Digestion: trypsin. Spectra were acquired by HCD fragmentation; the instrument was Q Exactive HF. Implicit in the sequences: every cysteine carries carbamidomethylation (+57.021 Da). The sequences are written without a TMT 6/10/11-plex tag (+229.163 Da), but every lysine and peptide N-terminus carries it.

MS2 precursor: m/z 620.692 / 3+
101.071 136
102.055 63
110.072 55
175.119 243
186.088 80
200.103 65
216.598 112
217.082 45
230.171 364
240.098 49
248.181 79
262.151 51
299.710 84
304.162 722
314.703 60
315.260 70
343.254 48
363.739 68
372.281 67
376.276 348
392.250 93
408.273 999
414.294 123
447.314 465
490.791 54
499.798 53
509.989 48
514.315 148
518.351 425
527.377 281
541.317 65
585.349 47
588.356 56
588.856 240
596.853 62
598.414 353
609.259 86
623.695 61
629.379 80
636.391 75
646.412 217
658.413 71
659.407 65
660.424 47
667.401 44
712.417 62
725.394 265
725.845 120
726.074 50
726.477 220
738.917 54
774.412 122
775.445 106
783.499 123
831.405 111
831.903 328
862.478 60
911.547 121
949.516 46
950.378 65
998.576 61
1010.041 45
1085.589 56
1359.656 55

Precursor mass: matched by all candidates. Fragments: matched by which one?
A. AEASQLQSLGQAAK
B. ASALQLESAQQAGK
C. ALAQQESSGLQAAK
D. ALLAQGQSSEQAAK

ALLAQGQSSEQAAK, listed as D.

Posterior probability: 99%
Fragment assignments: 376.276: y1 | 447.314: y2 | 518.351: y3 | 646.412: y4 | 775.445: y5 | 862.478: y6 | 949.516: y7 | 414.294: b2 | 527.377: b3 | 598.414: b4 | 726.477: b5 | 783.499: b6 | 911.547: b7 | 998.576: b8 | 629.379: y4-NH3 | 101.071: imm. Q | 102.055: imm. E | 230.171: intact tag